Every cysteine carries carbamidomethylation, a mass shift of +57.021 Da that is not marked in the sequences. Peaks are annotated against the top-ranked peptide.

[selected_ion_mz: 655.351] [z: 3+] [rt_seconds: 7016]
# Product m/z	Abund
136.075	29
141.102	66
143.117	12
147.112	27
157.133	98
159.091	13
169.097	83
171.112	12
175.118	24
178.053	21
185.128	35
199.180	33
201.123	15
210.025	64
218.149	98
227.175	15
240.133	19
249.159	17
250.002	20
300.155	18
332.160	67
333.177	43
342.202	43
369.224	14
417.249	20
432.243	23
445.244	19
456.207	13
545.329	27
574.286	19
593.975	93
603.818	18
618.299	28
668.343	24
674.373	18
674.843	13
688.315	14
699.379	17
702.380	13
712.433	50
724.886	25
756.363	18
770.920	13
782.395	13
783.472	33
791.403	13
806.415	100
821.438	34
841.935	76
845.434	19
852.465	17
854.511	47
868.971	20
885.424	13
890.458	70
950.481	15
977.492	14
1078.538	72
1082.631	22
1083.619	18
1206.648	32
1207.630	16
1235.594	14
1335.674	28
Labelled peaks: y1 147.112; y2 218.149; y3 333.177; y4 432.243; y5 545.329; y6 674.373; y7 821.438; y8 950.481; y10 1078.538; y11 1206.648; y11++ 603.818; y12 1335.674; y12++ 668.343; y13++ 724.886; y14++ 806.415; y15++ 841.935; y16++ 890.458; y16+++ 593.975; b2 185.128; y2-NH3 201.123; a2 157.133; internal PA-CO 141.102; internal PA 169.097; internal PAY 332.160; internal ELV 342.202; internal LPAY 445.244; internal PAYIE 574.286; internal PAYIEK 702.380; imm(Y) 136.075
Proposed sequence: ALPAYIEKGAEFELVDAK (confident, 99%)
Mods: none
Formula: C91H142N20O28
Theoretical neutral mass: 1963.0302 Da
Explained intensity: 64%
Source protein: Ribonucleoside-diphosphate reductase (nrdA, Q9I4I1)
Residues: 257-274
Neutral mass: 1963.031 Da

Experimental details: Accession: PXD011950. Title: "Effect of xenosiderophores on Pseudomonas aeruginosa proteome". Sample from Pseudomonas aeruginosa PAO1. The sample: strain: PAO1; material: cell lysate; medium: iron-starvation medium. The enzyme used for digestion was trypsin. Spectrometer: Q Exactive.